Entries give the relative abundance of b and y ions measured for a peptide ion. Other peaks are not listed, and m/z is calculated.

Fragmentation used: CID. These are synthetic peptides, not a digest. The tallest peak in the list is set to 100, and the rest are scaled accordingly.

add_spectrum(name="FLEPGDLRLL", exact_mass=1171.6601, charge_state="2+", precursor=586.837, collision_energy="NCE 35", peak_mz=np.array([245.186,261.160,343.713,390.202,392.240,401.287,456.761,464.748,487.255,513.303,514.371,521.290,544.277,629.398,659.304,686.420,783.472,912.515,928.489,1041.573]), height=np.array([3,32,1,37,7,6,18,1,1,2,10,16,2,1,3,2,100,19,2,1]), assignment=["y2","b2","y6++","b3","y7++","y3","y8++","b8++","b4","y9++","y4","b9++","b5","y5","b6","y6","y7","y8","b8","b9"])

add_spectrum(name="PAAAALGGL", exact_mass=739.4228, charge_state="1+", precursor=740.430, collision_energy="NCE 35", peak_mz=np.array([240.134,246.145,311.171,359.229,382.208,430.266,495.293,501.303,552.314,572.340,609.336,643.377]), height=np.array([11,1,17,4,60,9,100,9,52,12,45,2]), assignment=["b3","y3","b4","y4","b5","y5","b6","y6","b7","y7","b8","y8"])

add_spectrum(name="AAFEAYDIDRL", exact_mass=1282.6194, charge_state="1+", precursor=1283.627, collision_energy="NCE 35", peak_mz=np.array([403.230,490.230,631.341,653.293,768.320,794.404,865.441,881.404,996.431,1152.532]), height=np.array([1,5,2,9,3,22,3,24,13,100]), assignment=["y3","b5","y5","b6","b7","y6","y7","b8","b9","b10"])

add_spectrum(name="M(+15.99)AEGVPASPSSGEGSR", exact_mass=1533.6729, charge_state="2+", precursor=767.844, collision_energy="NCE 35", peak_mz=np.array([348.122,405.144,504.212,505.237,516.241,658.807,672.302,759.334,776.353,863.385,934.422,1031.475,1130.544,1187.565]), height=np.array([3,3,25,3,2,1,3,3,9,7,1,100,1,4]), assignment=["b3","b4","b5","y5","y11++","y14++","b7","b8","y8","y9","y10","y11","y12","y13"])

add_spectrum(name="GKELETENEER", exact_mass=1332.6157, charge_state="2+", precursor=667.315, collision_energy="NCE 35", peak_mz=np.array([304.162,315.166,428.250,433.204,510.236,547.247,557.293,574.757,638.804,658.341,676.290,777.337,787.383,901.426,906.380,1019.464,1030.469,1148.507,1159.511]), height=np.array([25,18,21,6,2,29,24,1,8,51,19,100,9,3,86,76,22,69,10]), assignment=["y2","b3","b4","y3","y8++","y4","b5","y9++","y10++","b6","y5","y6","b7","b8","y7","y8","b9","y9","b10"])

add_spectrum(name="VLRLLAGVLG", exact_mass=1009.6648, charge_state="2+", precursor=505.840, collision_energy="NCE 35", peak_mz=np.array([189.123,213.160,345.213,369.261,411.782,416.250,468.324,482.345,595.429,642.419,666.466,723.488,798.520,822.556]), height=np.array([16,1,4,2,31,6,100,4,7,1,10,3,2,68]), assignment=["y2","b2","y4","b3","b8++","y5","b9++","b4","b5","y7","b6","b7","y8","b8"])

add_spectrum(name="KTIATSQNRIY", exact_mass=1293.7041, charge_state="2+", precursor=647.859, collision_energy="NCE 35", peak_mz=np.array([230.150,295.165,343.234,414.271,451.266,476.746,500.780,515.319,533.288,557.322,565.309,583.812,602.351,693.368,730.409,780.400,844.452,881.448,952.485,1000.553,1065.569,1166.616]), height=np.array([5,1,3,13,6,1,49,8,1,100,20,4,4,13,4,42,2,73,63,1,52,56]), assignment=["b2","y2","b3","b4","y3","y8++","b9++","b5","y9++","b10++","y4","y10++","b6","y5","b7","y6","b8","y7","y8","b9","y9","y10"])

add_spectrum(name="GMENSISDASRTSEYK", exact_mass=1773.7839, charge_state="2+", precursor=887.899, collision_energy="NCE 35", peak_mz=np.array([310.176,318.112,432.155,439.219,471.238,519.187,526.251,572.267,574.754,627.298,628.810,632.271,668.794,672.326,719.303,729.347,733.315,783.400,793.868,814.846,834.330,859.388,870.432,905.367,941.469,992.399,1056.496,1143.528,1148.500,1249.548,1256.612,1336.580,1343.644,1457.687,1465.622,1586.729,1628.686]), height=np.array([28,3,2,3,2,7,6,2,3,13,3,12,3,15,2,57,3,16,36,6,21,16,100,2,83,3,22,85,23,10,17,10,10,3,73,1,21]), assignment=["y2","b3","b4","y3","y8++","b5","y4","y10++","b11++","y5","y11++","b6","b13++","y12++","b7","y13++","b14++","y6","y14++","b15++","b8","y15++","y7","b9","y8","b10","y9","y10","b11","b12","y11","b13","y12","y13","b14","y14","b15"])

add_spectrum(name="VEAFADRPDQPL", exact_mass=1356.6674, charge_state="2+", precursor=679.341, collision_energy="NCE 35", peak_mz=np.array([229.155,300.155,357.213,447.224,518.261,565.285,569.293,613.794,629.807,633.288,725.394,789.389,840.421,911.458,1001.469,1058.526,1129.564]), height=np.array([32,6,2,4,5,24,19,12,1,6,9,26,17,21,9,9,100]), assignment=["y2","b3","y3","b4","b5","y10++","y5","b11++","y11++","b6","y6","b7","y7","y8","b9","y9","y10"])